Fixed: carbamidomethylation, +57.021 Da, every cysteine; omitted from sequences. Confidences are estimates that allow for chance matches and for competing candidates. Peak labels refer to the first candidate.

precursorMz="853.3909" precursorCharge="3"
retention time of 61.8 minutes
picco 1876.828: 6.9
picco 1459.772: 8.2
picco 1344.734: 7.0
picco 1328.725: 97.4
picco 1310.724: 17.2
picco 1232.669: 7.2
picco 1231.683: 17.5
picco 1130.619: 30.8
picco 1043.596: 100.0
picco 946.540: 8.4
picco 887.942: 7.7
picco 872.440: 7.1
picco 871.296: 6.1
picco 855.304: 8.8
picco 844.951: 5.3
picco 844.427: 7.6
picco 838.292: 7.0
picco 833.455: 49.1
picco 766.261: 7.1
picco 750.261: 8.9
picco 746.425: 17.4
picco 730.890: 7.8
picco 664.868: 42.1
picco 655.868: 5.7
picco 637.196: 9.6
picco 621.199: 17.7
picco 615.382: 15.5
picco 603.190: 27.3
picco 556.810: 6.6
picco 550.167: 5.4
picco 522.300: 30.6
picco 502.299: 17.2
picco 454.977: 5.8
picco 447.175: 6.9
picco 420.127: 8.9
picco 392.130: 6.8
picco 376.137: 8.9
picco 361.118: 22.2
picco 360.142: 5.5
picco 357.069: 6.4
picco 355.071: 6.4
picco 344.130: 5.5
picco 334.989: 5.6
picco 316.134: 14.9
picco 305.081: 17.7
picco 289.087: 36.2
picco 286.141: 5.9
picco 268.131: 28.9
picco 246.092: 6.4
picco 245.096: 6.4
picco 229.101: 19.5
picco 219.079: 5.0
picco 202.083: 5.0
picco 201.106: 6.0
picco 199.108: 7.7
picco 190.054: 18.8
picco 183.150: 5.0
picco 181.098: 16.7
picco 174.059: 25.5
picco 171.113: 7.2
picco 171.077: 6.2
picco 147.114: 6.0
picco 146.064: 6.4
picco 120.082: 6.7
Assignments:
147.11 → y1 +K
502.30 → y4 +NQI
615.38 → y5 +I
746.43 → y6 +M
833.46 → y7 +S
946.54 → y8 +L
1043.60 → y9 +P
522.30 → y9^2
1130.62 → y10 +S
1231.68 → y11 +T
1328.73 → y12 +P
664.87 → y12^2
1459.77 → y13 +M
174.06 → b1 +(+42.01)-M
289.09 → b2 +D
420.13 → b3 +M
621.20 → b5 +NS
855.30 → b7 +FS
556.81 → y10-18^2
1310.72 → y12-18
655.87 → y12-18^2
603.19 → b5-18
750.26 → b6-18
146.06 → a1
392.13 → a3
171.11 → int(PT-28)
181.10 → int(PT-18)
199.11 → int(PT)
201.11 → int(MP-28)
202.08 → int(NS)
219.08 → int(SM)
229.10 → int(MP)
245.10 → int(PM(+15.99))
246.09 → int(MN)
268.13 → int(PTS-18)
286.14 → int(PTS)
361.12 → int(DMN)
376.14 → int(PM(+15.99)M)
120.08 → F immonium
Proposed sequence: (+42.01)-MDMNSFSPM(+15.99)MPTSPLSMINQIK
ID confidence: medium, 80%
Other candidates: (+42.01)-MDMNSFSPMM(+15.99)PTSPLSMINQIK (very low, 10%)
Protein: Sorting nexin-7 (SNX7, Q9UNH6) | Position in protein: 1-22 | Organism: Homo sapiens

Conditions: The sample was sourced from Homo sapiens. Cleaved with trypsin. The fragmentation method was HCD.